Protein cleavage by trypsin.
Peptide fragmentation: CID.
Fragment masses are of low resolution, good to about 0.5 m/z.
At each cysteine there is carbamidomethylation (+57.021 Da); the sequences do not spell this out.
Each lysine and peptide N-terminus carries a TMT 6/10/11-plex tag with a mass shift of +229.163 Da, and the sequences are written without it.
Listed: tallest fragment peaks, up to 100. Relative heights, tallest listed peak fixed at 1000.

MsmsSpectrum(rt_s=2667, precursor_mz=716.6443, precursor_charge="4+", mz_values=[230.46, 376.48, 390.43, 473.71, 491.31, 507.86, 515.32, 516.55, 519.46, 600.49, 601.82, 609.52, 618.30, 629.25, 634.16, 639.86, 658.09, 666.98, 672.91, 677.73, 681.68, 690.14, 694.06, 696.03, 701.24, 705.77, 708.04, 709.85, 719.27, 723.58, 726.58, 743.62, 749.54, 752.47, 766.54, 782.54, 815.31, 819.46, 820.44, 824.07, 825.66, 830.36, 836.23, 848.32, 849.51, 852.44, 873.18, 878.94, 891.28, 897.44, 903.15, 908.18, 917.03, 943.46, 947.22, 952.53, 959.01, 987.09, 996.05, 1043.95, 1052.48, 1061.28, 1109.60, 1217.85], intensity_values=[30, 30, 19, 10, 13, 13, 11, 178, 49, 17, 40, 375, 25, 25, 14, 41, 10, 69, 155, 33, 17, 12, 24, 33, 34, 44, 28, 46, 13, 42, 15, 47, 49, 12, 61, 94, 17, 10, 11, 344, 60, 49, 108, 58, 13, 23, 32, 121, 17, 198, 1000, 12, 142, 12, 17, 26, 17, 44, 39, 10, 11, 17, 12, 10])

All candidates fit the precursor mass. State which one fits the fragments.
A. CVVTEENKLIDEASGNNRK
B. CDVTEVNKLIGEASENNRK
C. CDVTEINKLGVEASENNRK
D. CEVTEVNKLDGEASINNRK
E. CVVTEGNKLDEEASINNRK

Result: D, CEVTEVNKLDGEASINNRK.

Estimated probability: 99%
Fragment annotation:
  516.55 y7++
  601.82 y12+++
  609.52 y9++
  618.30 b3
  639.86 y13+++
  672.91 y14+++
  723.58 y11++
  749.54 y16+++
  766.54 b9++
  782.54 y17+++
  824.07 b10++
  825.66 y18+++
  848.32 b5
  849.51 b5 iso1
  852.44 b11++
  917.03 b12++
  952.53 b13++
  987.09 b14-H2O++
  996.05 b14++